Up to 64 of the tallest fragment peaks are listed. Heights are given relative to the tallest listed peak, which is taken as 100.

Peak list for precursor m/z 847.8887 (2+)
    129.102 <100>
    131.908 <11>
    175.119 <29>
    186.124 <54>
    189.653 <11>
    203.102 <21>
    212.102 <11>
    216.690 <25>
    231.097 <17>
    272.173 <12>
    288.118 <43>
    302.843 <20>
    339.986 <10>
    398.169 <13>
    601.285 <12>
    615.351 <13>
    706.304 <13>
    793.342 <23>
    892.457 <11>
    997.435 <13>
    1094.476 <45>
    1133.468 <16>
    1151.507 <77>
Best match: TEGAGKGPGFSGSGSQDR
Probability correct: 0.90
Other contenders: nothing close
Molecular formula: C68H107N23O28 | Theoretical neutral mass: 1693.7656 Da | Bonds covered: 8 of 17 | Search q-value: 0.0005 | Neutral mass: 1693.763 Da | Stretches of unproven order: T1-E2, A4-K6, G9-F10, G12-D17
Fragment matches: y1+ 175.119; GK internal 186.124; a2+ 203.102; GPG internal 212.102; b2+ 231.097; b3+ 288.118; b5-H2O+ 398.169; b7+ 601.285; y7+ 706.304; y8+ 793.342; y10+ 997.435; y11+ 1094.476; y12+ 1151.507

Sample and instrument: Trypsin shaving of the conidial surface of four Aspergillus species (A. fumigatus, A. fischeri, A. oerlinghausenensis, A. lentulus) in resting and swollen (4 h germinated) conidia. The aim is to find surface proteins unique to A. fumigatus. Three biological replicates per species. Experimental condition: material: conidial surface peptides (trypsin shaving); medium: potato dextrose agar. Enzymatic digestion was performed using trypsin. The instrument in this experiment was Q Exactive HF.